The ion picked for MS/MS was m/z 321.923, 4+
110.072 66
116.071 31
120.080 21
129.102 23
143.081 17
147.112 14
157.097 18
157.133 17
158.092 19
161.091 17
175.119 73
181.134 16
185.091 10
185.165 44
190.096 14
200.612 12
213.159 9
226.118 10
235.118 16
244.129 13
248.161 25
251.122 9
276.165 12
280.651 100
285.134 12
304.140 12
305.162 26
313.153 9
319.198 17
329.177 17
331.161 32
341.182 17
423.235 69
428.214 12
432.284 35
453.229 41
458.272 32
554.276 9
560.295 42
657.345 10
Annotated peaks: 110.072 imm. H, 120.080 imm. F, 157.097 internal SP-CO, 158.092 y1-NH3, 175.119 y1, 185.091 internal SP, 226.118 b2-H2O, 235.118 internal PH, 244.129 b2, 276.165 y2, 280.651 y4++, 285.134 internal HF, 313.153 b3-H2O, 329.177 y5++, 331.161 b3, 423.235 y3, 428.214 b4, 560.295 y4, 657.345 y5
Sequences that fit:
1. KDSPISPHFTR - 0.99
Modified residues: none; Calculated monoisotopic mass: 1283.6622 Da; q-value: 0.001; Protein match: Lipopolysaccharide-responsive and beige-like anchor protein (Lrba, Q9ESE1); Position in protein: 977-987; Organism: Mus musculus; Observed mass: 1283.663 Da; Residues whose order the peaks leave open: K1-D2, I5-S6

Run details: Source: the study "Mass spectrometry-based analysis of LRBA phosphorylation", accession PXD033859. Organism: Mus musculus. Sample conditions: strain: HEK293T; extract: trypsin digest. The digest was prepared with trypsin. MS instrument: Orbitrap Fusion Lumos.